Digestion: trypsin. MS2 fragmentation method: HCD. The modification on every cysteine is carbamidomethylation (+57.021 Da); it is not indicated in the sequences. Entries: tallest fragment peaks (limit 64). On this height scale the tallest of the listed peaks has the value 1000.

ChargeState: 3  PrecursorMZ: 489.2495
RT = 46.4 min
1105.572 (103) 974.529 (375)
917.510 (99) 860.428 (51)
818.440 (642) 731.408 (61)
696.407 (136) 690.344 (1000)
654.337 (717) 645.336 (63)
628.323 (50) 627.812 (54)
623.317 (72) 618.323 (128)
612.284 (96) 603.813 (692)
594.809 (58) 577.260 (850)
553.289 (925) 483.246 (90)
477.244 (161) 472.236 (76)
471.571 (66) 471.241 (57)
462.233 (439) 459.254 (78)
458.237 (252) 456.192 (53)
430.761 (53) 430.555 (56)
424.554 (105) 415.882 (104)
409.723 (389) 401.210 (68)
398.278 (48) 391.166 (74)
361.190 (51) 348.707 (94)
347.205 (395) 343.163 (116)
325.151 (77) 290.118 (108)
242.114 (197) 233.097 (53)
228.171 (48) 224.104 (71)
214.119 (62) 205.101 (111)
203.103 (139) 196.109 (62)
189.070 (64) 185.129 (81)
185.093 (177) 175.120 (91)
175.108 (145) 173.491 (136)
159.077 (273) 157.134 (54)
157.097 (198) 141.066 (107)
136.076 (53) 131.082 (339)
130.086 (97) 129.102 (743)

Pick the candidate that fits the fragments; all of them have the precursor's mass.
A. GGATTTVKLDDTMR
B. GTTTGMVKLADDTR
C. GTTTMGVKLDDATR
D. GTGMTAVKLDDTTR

The peptide is GTTTMGVKLDDATR (C). b and y ions that find a matching peak: 1 for A, 12 for B, 15 for C and 3 for D.

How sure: firm, 99%
Interpreted peaks: internal-GV-CO = 129.102 | a2 = 131.082 | b2-H2O = 141.066 | internal-GV = 157.097 | b2 = 159.077 | internal-TT-CO = 175.108 | y1 = 175.120 | internal-TT-H2O = 185.093 | internal-MG = 189.070 | internal-TT = 203.103 | internal-TM-CO = 205.101 | internal-VK = 228.171 | internal-TM = 233.097 | b3-H2O = 242.114 | internal-TMG = 290.118 | b4-H2O = 343.163 | y3 = 347.205 | internal-TTMG = 391.166 | internal-GVKL = 398.278 | y7-NH3++ = 401.210 | y7++ = 409.723 | y8++ = 459.254 | y4 = 462.233 | precursor-H2O+++ = 483.246 | y10++ = 553.289 | y5 = 577.260 | y11-H2O++ = 594.809 | y11++ = 603.813 | y12-H2O++ = 645.336 | y12++ = 654.337 | y6 = 690.344 | y7 = 818.440 | y8 = 917.510 | y9 = 974.529 | y10 = 1105.572